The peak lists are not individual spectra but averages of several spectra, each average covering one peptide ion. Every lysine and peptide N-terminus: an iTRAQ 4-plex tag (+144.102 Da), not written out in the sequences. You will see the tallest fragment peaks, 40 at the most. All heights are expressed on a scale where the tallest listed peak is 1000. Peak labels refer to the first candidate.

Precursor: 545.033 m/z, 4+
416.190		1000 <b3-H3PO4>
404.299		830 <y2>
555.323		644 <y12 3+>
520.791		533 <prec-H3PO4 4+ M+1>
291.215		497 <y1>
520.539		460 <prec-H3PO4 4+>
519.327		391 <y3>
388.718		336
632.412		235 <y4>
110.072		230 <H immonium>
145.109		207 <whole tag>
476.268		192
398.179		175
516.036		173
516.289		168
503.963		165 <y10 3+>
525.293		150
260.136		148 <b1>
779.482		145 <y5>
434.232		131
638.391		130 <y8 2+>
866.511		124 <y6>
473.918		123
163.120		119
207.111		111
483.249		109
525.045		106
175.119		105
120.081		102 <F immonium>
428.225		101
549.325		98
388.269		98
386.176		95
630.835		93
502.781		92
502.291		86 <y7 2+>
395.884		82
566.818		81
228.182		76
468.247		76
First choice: DSS(ph)PGPHKHSFLDLK
ID confidence: 80%
Competing matches: DS(ph)SPGPHKHSFLDLK - 15%
Same sequence; the site is what is uncertain.
Protein's organism: Mus musculus

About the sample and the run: The analysed material came from Mus musculus. Acquired with HCD fragmentation.